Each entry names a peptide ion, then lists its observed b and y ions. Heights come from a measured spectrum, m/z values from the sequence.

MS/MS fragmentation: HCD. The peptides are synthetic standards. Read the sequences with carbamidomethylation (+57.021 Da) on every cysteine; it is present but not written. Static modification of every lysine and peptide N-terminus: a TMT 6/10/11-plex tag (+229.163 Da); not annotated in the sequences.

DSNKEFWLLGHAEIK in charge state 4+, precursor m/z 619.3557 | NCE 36
BEGIN PEAKS
mass=345.197 | RelativeIntensity=71 | assignment=b1
mass=376.276 | RelativeIntensity=785 | assignment=y1
mass=413.753 | RelativeIntensity=285 | assignment=y5^2+
mass=442.264 | RelativeIntensity=71 | assignment=y6^2+
mass=489.360 | RelativeIntensity=500 | assignment=y2
mass=516.790 | RelativeIntensity=214 | assignment=b5^2+
mass=590.324 | RelativeIntensity=714 | assignment=b6^2+
mass=595.994 | RelativeIntensity=214 | assignment=b11^3+
mass=618.402 | RelativeIntensity=785 | assignment=y3
mass=662.688 | RelativeIntensity=143 | assignment=b13^3+
mass=683.364 | RelativeIntensity=856 | assignment=b7^2+
mass=689.440 | RelativeIntensity=999 | assignment=y4
mass=739.906 | RelativeIntensity=999 | assignment=b8^2+
mass=796.448 | RelativeIntensity=428 | assignment=b9^2+
mass=824.959 | RelativeIntensity=999 | assignment=b10^2+
mass=883.520 | RelativeIntensity=214 | assignment=y6
mass=996.604 | RelativeIntensity=71 | assignment=y7
END PEAKS

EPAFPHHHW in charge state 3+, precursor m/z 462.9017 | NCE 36
BEGIN PEAKS
mass=205.097 | RelativeIntensity=60 | assignment=y1
mass=308.641 | RelativeIntensity=40 | assignment=y4^2+
mass=342.156 | RelativeIntensity=270 | assignment=y2
mass=357.167 | RelativeIntensity=60 | assignment=y5^2+
mass=359.213 | RelativeIntensity=649 | assignment=b1
mass=454.745 | RelativeIntensity=50 | assignment=b6^2+
mass=456.266 | RelativeIntensity=330 | assignment=b2
mass=479.215 | RelativeIntensity=140 | assignment=y3
mass=523.274 | RelativeIntensity=30 | assignment=b7^2+
mass=527.303 | RelativeIntensity=999 | assignment=b3
mass=616.274 | RelativeIntensity=80 | assignment=y4
mass=674.371 | RelativeIntensity=500 | assignment=b4
mass=713.327 | RelativeIntensity=110 | assignment=y5
mass=771.424 | RelativeIntensity=30 | assignment=b5
mass=908.483 | RelativeIntensity=140 | assignment=b6
mass=1045.542 | RelativeIntensity=10 | assignment=b7
END PEAKS

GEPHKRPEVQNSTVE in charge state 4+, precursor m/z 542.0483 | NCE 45
BEGIN PEAKS
mass=148.060 | RelativeIntensity=999 | assignment=y1
mass=247.129 | RelativeIntensity=290 | assignment=y2
mass=287.192 | RelativeIntensity=70 | assignment=b1
mass=388.573 | RelativeIntensity=50 | assignment=b6^3+
mass=416.234 | RelativeIntensity=659 | assignment=b2
mass=420.924 | RelativeIntensity=40 | assignment=b7^3+
mass=463.938 | RelativeIntensity=719 | assignment=b8^3+
mass=496.961 | RelativeIntensity=350 | assignment=b9^3+
mass=504.306 | RelativeIntensity=110 | assignment=b5^2+
mass=539.647 | RelativeIntensity=579 | assignment=b10^3+
mass=577.662 | RelativeIntensity=949 | assignment=b11^3+
mass=582.356 | RelativeIntensity=60 | assignment=b6^2+
mass=606.672 | RelativeIntensity=140 | assignment=b12^3+
mass=650.346 | RelativeIntensity=60 | assignment=b4
mass=673.378 | RelativeIntensity=40 | assignment=b14^3+
mass=695.404 | RelativeIntensity=100 | assignment=b8^2+
mass=744.938 | RelativeIntensity=60 | assignment=b9^2+
mass=808.967 | RelativeIntensity=110 | assignment=b10^2+
mass=865.989 | RelativeIntensity=150 | assignment=b11^2+
mass=909.505 | RelativeIntensity=40 | assignment=b12^2+
END PEAKS

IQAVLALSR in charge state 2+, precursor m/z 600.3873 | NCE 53
BEGIN PEAKS
mass=175.119 | RelativeIntensity=599 | assignment=y1
mass=262.151 | RelativeIntensity=140 | assignment=y2
mass=343.254 | RelativeIntensity=470 | assignment=b1
mass=375.235 | RelativeIntensity=70 | assignment=y3
mass=446.272 | RelativeIntensity=70 | assignment=y4
mass=471.313 | RelativeIntensity=729 | assignment=b2
mass=542.350 | RelativeIntensity=999 | assignment=b3
mass=559.356 | RelativeIntensity=70 | assignment=y5
mass=641.418 | RelativeIntensity=539 | assignment=b4
mass=658.425 | RelativeIntensity=30 | assignment=y6
mass=729.462 | RelativeIntensity=30 | assignment=y7
mass=754.502 | RelativeIntensity=130 | assignment=b5
mass=825.540 | RelativeIntensity=20 | assignment=b6
mass=857.520 | RelativeIntensity=40 | assignment=y8
END PEAKS